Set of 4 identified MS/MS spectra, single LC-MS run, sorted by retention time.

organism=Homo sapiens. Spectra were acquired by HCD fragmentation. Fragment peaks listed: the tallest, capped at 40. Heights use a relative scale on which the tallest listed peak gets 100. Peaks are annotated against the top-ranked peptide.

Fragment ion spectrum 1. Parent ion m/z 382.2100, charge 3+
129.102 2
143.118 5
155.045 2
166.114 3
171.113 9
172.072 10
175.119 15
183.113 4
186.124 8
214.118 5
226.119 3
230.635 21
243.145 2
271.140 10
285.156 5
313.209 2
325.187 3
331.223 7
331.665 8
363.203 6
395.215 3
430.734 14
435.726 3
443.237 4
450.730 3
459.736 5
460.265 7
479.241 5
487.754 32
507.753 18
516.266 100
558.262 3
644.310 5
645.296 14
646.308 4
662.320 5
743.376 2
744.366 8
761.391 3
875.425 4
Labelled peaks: 143.12 (a2), 166.11 (y2 2+), 171.11 (b2), 172.07 (internal-GN), 175.12 (y1), 186.12 (internal-NV-CO), 214.12 (internal-NV), 230.64 (y3 2+), 271.14 (internal-GNV), 285.16 (b3), 313.21 (y2-H2O), 331.22 (y2), 331.67 (y5 2+), 430.73 (y7 2+), 443.24 (y3-NH3), 460.27 (y3), 479.24 (y8-NH3 2+), 487.75 (y8 2+), 507.75 (y9-NH3 2+), 516.27 (y9 2+), 558.26 (y4-NH3), 644.31 (y5-H2O), 645.30 (y5-NH3), 662.32 (y5), 743.38 (y6-H2O), 744.37 (y6-NH3), 761.39 (y6)
Proposed peptides:
1. LGNVVSDERR [0.99]
Mods: none
Theoretical neutral mass: 1143.5996 Da
Organism: Homo sapiens
Observed mass: 1143.608 Da

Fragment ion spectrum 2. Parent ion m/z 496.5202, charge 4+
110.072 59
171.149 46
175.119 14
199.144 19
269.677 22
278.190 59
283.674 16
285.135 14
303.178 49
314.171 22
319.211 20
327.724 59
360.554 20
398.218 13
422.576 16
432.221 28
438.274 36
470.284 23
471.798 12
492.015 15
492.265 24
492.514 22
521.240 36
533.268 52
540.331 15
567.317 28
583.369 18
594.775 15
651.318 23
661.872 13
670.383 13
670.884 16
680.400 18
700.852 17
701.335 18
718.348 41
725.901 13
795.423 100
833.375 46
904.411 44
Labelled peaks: 110.07 (immonium H), 175.12 (y1), 283.67 (b5-NH3 2+), 285.14 (internal-FH), 303.18 (y2), 360.55 (b9 3+), 398.22 (internal-LFH), 422.58 (b11 3+), 432.22 (y3), 470.28 (b4), 471.80 (b8 2+), 492.02 (p-H2O 4+), 492.27 (p-NH3 4+), 492.51 (p-NH3 4+ iso1), 521.24 (y9 2+), 533.27 (y4), 540.33 (b9 2+), 583.37 (b5), 594.78 (y10 2+), 651.32 (y11 2+), 661.87 (b12 2+), 700.85 (y12 2+), 718.35 (y6), 725.90 (b13 2+), 833.38 (y7), 904.41 (y8)
Proposed peptides:
1. RKGQLVLFHADGQTEQR [0.99]
Mods: none
Theoretical neutral mass: 1982.0446 Da
Organism: Homo sapiens
Observed mass: 1982.052 Da

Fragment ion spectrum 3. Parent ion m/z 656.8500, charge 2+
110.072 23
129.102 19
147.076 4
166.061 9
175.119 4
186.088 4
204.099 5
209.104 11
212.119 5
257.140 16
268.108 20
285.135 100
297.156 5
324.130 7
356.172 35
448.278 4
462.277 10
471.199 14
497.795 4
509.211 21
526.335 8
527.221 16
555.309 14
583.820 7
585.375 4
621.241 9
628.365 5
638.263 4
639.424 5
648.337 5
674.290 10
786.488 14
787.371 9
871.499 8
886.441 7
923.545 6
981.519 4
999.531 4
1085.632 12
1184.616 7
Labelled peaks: 110.07 (immonium H), 147.08 (y1), 186.09 (y2-H2O), 204.10 (y2), 297.16 (b3-NH3), 324.13 (internal-HAD), 356.17 (internal-FHA), 462.28 (b8 2+), 471.20 (internal-FHAD), 497.80 (b9 2+), 509.21 (y5-H2O), 526.34 (b5), 527.22 (y5), 555.31 (b10 2+), 583.82 (b11 2+), 639.42 (b6), 648.34 (p-NH3 2+), 674.29 (y6), 786.49 (b7), 787.37 (y7), 886.44 (y8), 923.55 (b8), 981.52 (y9-H2O), 999.53 (y9), 1184.62 (y11)
Proposed peptides:
1. KGQLVLFHADGQ [0.90]
Mods: none
Theoretical neutral mass: 1311.6935 Da
Organism: Homo sapiens
Observed mass: 1311.685 Da

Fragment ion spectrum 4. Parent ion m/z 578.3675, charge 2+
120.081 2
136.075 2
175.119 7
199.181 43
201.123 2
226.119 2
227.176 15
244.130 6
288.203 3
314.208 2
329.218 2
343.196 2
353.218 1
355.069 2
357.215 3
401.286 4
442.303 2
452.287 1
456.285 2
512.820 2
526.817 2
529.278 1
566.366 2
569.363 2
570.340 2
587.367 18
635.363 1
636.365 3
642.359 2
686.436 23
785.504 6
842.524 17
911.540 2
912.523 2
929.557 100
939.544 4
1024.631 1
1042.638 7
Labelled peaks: 175.12 (y1), 199.18 (a2), 201.12 (internal-LS), 226.12 (internal-SGV-H2O), 227.18 (b2), 244.13 (internal-SGV), 288.20 (y2), 314.21 (b3), 343.20 (internal-SGVV), 353.22 (b4-H2O), 357.22 (internal-LSGV), 401.29 (y3), 452.29 (b5-H2O), 512.82 (y9-H2O 2+), 569.36 (b6), 570.34 (y4-NH3), 587.37 (y4), 686.44 (y5), 785.50 (y6), 842.52 (y7), 911.54 (y8-H2O), 912.52 (y8-NH3), 929.56 (y8), 1024.63 (y9-H2O), 1042.64 (y9)
Proposed peptides:
1. LLSGVVWLIR [0.99]
Mods: none
Theoretical neutral mass: 1154.7176 Da
Organism: Homo sapiens
Observed mass: 1154.720 Da